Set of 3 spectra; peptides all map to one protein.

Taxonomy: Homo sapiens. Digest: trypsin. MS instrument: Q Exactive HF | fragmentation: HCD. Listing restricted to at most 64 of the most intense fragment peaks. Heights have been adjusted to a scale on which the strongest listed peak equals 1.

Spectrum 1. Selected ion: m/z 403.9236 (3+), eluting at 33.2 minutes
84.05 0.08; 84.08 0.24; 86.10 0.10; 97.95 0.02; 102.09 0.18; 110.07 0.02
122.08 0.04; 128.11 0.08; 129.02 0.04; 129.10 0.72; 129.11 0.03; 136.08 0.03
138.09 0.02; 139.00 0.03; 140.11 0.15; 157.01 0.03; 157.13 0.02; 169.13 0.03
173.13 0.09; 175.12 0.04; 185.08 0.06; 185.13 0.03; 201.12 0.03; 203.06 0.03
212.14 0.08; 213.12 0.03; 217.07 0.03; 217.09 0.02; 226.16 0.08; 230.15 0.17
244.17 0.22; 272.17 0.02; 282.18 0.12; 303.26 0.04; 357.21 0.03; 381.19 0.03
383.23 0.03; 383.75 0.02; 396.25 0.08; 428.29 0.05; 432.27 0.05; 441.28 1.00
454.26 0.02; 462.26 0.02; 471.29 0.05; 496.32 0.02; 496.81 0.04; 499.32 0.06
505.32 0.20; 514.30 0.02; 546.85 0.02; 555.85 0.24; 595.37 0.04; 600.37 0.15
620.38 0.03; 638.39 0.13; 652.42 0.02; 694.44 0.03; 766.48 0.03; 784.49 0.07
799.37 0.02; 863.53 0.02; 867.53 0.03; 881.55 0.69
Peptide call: VTKPK[+56.0262]TAK[+56.0262]PK (0.90)
Peak labels:
84.05 0.08 "n/a"; 84.08 0.24 "imm. K-17"; 86.10 0.10 "n/a"; 97.95 0.02 "n/a"; 102.09 0.18 "n/a"; 110.07 0.02 "n/a"
122.08 0.04 "n/a"; 128.11 0.08 "n/a"; 129.02 0.04 "n/a"; 129.10 0.72 "y(1)-18"; 129.11 0.03 "n/a"; 136.08 0.03 "n/a"
138.09 0.02 "n/a"; 139.00 0.03 "n/a"; 140.11 0.15 "n/a"; 157.01 0.03 "n/a"; 157.13 0.02 "n/a"; 169.13 0.03 "n/a"
173.13 0.09 "a(2)"; 175.12 0.04 "n/a"; 185.08 0.06 "n/a"; 185.13 0.03 "n/a"; 201.12 0.03 "b(2)"; 203.06 0.03 "n/a"
212.14 0.08 "internal TK-18"; 213.12 0.03 "n/a"; 217.07 0.03 "n/a"; 217.09 0.02 "n/a"; 226.16 0.08 "y(2)-18"; 230.15 0.17 "internal TK"
244.17 0.22 "y(2)"; 272.17 0.02 "n/a"; 282.18 0.12 "internal PK[+56.0262]"; 303.26 0.04 "n/a"; 357.21 0.03 "internal K[+56.0262]TA"; 381.19 0.03 "n/a"
383.23 0.03 "b(7)-17^2"; 383.75 0.02 "n/a"; 396.25 0.08 "n/a"; 428.29 0.05 "y(3)"; 432.27 0.05 "y(7)-18^2"; 441.28 1.00 "y(7)^2"
454.26 0.02 "internal PK[+56.0262]TA"; 462.26 0.02 "n/a"; 471.29 0.05 "n/a"; 496.32 0.02 "y(8)-18^2"; 496.81 0.04 "y(8)-17^2"; 499.32 0.06 "y(4)"
505.32 0.20 "y(8)^2"; 514.30 0.02 "n/a"; 546.85 0.02 "y(9)-18^2"; 555.85 0.24 "y(9)^2"; 595.37 0.04 "n/a"; 600.37 0.15 "y(5)"
620.38 0.03 "n/a"; 638.39 0.13 "internal PK[+56.0262]TAK[+56.0262]"; 652.42 0.02 "n/a"; 694.44 0.03 "n/a"; 766.48 0.03 "y(6)-18"; 784.49 0.07 "y(6)"
799.37 0.02 "n/a"; 863.53 0.02 "y(7)-18"; 867.53 0.03 "n/a"; 881.55 0.69 "y(7)"

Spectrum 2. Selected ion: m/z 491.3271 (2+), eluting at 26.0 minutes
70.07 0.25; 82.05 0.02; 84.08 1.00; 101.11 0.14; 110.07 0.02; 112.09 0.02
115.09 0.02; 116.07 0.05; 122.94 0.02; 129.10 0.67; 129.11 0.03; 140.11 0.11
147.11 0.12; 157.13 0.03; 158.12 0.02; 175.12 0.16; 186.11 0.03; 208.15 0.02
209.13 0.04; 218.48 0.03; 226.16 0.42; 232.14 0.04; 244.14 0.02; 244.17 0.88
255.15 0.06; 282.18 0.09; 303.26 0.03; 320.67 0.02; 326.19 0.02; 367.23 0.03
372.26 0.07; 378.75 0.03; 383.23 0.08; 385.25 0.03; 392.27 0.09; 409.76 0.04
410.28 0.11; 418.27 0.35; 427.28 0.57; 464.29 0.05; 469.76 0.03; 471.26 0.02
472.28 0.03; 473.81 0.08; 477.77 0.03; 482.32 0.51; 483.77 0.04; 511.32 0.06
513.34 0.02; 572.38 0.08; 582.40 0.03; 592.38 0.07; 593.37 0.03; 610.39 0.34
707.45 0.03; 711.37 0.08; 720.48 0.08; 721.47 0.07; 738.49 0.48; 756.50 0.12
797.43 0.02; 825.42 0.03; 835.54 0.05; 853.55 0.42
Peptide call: KPK[+56.0262]TVKPK (0.90)
Peak labels:
70.07 0.25 "imm. P"; 82.05 0.02 "n/a"; 84.08 1.00 "imm. K-17"; 101.11 0.14 "a(1)"; 110.07 0.02 "n/a"; 112.09 0.02 "n/a"
115.09 0.02 "n/a"; 116.07 0.05 "n/a"; 122.94 0.02 "n/a"; 129.10 0.67 "y(1)-18"; 129.11 0.03 "n/a"; 140.11 0.11 "n/a"
147.11 0.12 "y(1)"; 157.13 0.03 "n/a"; 158.12 0.02 "n/a"; 175.12 0.16 "n/a"; 186.11 0.03 "n/a"; 208.15 0.02 "b(2)-18"
209.13 0.04 "b(2)-17"; 218.48 0.03 "n/a"; 226.16 0.42 "b(2)"; 232.14 0.04 "n/a"; 244.14 0.02 "n/a"; 244.17 0.88 "y(2)"
255.15 0.06 "n/a"; 282.18 0.09 "internal PK[+56.0262]"; 303.26 0.03 "n/a"; 320.67 0.02 "n/a"; 326.19 0.02 "n/a"; 367.23 0.03 "internal K[+56.0262]TV-18"
372.26 0.07 "y(3)"; 378.75 0.03 "n/a"; 383.23 0.08 "internal PK[+56.0262]T"; 385.25 0.03 "internal K[+56.0262]TV"; 392.27 0.09 "b(3)-18"; 409.76 0.04 "b(7)-17^2"
410.28 0.11 "b(3)"; 418.27 0.35 "b(7)^2"; 427.28 0.57 "y(7)^2"; 464.29 0.05 "n/a"; 469.76 0.03 "n/a"; 471.26 0.02 "n/a"
472.28 0.03 "n/a"; 473.81 0.08 "n/a"; 477.77 0.03 "n/a"; 482.32 0.51 "precursor-18^2"; 483.77 0.04 "n/a"; 511.32 0.06 "b(4)"
513.34 0.02 "internal K[+56.0262]TVK"; 572.38 0.08 "y(5)"; 582.40 0.03 "a(5)"; 592.38 0.07 "b(5)-18"; 593.37 0.03 "n/a"; 610.39 0.34 "b(5)"
707.45 0.03 "n/a"; 711.37 0.08 "n/a"; 720.48 0.08 "b(6)-18"; 721.47 0.07 "b(6)-17"; 738.49 0.48 "b(6)"; 756.50 0.12 "y(6)"
797.43 0.02 "n/a"; 825.42 0.03 "n/a"; 835.54 0.05 "b(7)"; 853.55 0.42 "y(7)"

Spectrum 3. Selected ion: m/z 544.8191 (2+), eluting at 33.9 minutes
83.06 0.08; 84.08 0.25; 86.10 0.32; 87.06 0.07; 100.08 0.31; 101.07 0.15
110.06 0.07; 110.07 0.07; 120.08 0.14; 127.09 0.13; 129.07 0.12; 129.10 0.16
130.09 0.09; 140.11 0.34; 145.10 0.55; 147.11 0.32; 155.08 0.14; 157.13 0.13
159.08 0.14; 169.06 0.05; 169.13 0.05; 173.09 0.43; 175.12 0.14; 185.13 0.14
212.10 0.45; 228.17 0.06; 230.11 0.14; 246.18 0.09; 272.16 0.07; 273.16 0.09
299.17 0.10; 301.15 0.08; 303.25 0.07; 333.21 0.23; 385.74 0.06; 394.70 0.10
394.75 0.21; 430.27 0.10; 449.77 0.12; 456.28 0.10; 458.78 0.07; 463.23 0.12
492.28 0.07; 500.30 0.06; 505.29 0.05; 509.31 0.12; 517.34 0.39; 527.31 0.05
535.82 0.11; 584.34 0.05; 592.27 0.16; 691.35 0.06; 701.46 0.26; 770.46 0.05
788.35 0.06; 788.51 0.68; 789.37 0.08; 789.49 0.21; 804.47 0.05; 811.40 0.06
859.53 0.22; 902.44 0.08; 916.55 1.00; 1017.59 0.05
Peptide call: ATGASK[+56.0262]K[+56.0262]SVK (0.90)
Peak labels:
83.06 0.08 "n/a"; 84.08 0.25 "imm. K-17"; 86.10 0.32 "n/a"; 87.06 0.07 "n/a"; 100.08 0.31 "n/a"; 101.07 0.15 "internal GA-28"
110.06 0.07 "n/a"; 110.07 0.07 "n/a"; 120.08 0.14 "n/a"; 127.09 0.13 "n/a"; 129.07 0.12 "internal GA"; 129.10 0.16 "y(1)-18"
130.09 0.09 "y(1)-17"; 140.11 0.34 "n/a"; 145.10 0.55 "a(2)"; 147.11 0.32 "y(1)"; 155.08 0.14 "b(2)-18"; 157.13 0.13 "n/a"
159.08 0.14 "internal TG"; 169.06 0.05 "n/a"; 169.13 0.05 "n/a"; 173.09 0.43 "b(2)"; 175.12 0.14 "n/a"; 185.13 0.14 "n/a"
212.10 0.45 "b(3)-18"; 228.17 0.06 "y(2)-18"; 230.11 0.14 "b(3)"; 246.18 0.09 "y(2)"; 272.16 0.07 "internal SK[+56.0262]"; 273.16 0.09 "a(4)"
299.17 0.10 "n/a"; 301.15 0.08 "b(4)"; 303.25 0.07 "n/a"; 333.21 0.23 "y(3)"; 385.74 0.06 "y(6)-18^2"; 394.70 0.10 "n/a"
394.75 0.21 "y(6)^2"; 430.27 0.10 "y(7)^2"; 449.77 0.12 "y(8)-18^2"; 456.28 0.10 "internal SK[+56.0262]K[+56.0262]"; 458.78 0.07 "y(8)^2"; 463.23 0.12 "n/a"
492.28 0.07 "n/a"; 500.30 0.06 "n/a"; 505.29 0.05 "n/a"; 509.31 0.12 "y(9)^2"; 517.34 0.39 "y(4)"; 527.31 0.05 "n/a"
535.82 0.11 "precursor-18^2"; 584.34 0.05 "n/a"; 592.27 0.16 "n/a"; 691.35 0.06 "n/a"; 701.46 0.26 "y(5)"; 770.46 0.05 "n/a"
788.35 0.06 "n/a"; 788.51 0.68 "n/a"; 789.37 0.08 "n/a"; 789.49 0.21 "n/a"; 804.47 0.05 "n/a"; 811.40 0.06 "n/a"
859.53 0.22 "y(7)"; 902.44 0.08 "n/a"; 916.55 1.00 "y(8)"; 1017.59 0.05 "y(9)"

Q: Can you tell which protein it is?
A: Histone H1.1 (H1-1, Q02539).

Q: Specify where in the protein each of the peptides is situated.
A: ATGASKKSVK (142-151), KPKTVKPK (171-178), VTKPKTAKPK (199-208).

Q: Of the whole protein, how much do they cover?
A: Residue count: 28 covered of 215 total (13%).